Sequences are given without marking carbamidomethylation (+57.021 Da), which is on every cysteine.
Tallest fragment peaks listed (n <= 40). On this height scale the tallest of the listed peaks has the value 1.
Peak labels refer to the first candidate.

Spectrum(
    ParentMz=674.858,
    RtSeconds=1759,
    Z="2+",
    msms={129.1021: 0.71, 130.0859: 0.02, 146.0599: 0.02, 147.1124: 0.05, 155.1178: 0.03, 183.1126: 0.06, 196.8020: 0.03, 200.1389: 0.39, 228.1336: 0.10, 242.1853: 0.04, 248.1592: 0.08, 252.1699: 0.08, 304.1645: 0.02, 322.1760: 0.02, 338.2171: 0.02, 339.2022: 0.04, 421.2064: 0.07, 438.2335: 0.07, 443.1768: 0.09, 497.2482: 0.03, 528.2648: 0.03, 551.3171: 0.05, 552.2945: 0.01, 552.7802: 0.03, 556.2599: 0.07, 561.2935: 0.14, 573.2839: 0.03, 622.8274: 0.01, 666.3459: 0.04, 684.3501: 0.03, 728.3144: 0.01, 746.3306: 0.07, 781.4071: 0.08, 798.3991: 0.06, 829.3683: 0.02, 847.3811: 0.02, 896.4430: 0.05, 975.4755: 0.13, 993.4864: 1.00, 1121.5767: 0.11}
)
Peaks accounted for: y1 +K 147.1124; y2 +T 248.1592; y3 +W[+3.9949] 438.2335; y4 +I 551.3171; y6 +TE 781.4071; y8 +PD 993.4864; y8 2+ 497.2482; y9 +K 1121.5767; y9 2+ 561.2935; b2 +NL 228.1336; b7 798.3991; y1-H2O 129.1021; y1-NH3 130.0859; y3-NH3 421.2064; y8-H2O 975.4755; y9-H2O 2+ 552.2945; y9-NH3 2+ 552.7802; b3-H2O 338.2171; b3-NH3 339.2022; a2 200.1389; precursor-NH3 2+ 666.3459; int. LK 242.1853; int. IW[+3.9949] 304.1645; int. PDTE 443.1768; int. PDTEI 556.2599; int. PDTEIW[+3.9949] 746.3306
Proposed peptide: NLKPDTEIW[+3.9949]TK
Match confidence: probable
Theoretical neutral mass: 1347.7034 Da
Bonds covered: 7 of 10
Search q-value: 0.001
Protein's organism: Sordaria macrospora
Measured neutral mass: 1347.701 Da
Residues whose order the peaks leave open: N1-L2, P4-D5, T6-E7

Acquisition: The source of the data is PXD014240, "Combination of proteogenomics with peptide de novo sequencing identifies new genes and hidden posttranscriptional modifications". The biological source of the sample is Sordaria macrospora. Experimental condition: strain: R19027 (wild type); genotype: wild type; genome: PRJNA391581; material: mycelium; time: 7 days; medium: BMM liquid medium; method: trypsin digestion, pH 8. Peptides were produced with trypsin as the protease.